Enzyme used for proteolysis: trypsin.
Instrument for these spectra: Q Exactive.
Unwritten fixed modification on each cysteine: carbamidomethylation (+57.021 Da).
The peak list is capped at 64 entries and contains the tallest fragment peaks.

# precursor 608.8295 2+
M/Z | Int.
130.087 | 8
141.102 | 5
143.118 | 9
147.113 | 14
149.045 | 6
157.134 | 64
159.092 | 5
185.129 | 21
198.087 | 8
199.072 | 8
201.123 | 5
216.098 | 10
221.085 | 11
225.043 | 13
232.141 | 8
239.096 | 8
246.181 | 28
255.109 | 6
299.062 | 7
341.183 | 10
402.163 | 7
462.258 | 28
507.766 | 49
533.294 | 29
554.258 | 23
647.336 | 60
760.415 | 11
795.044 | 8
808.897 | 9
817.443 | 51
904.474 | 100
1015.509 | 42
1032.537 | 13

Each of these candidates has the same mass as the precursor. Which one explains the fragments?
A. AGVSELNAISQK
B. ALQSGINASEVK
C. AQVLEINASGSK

Answer: B
b and y ions matched to peaks: 1 for A, 10 for B and 1 for C.

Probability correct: 99%
Peak annotations: 147.113 = y1, 246.181 = y2, 462.258 = y4, 533.294 = y5, 647.336 = y6, 760.415 = y7, 817.443 = y8, 904.474 = y9, 1032.537 = y10, 185.129 = b2, 130.087 = y1-NH3, 1015.509 = y10-NH3, 507.766 = y10-H2O++, 157.134 = a2, 198.087 = internal QS-H2O, 216.098 = internal QS, 402.163 = internal NASE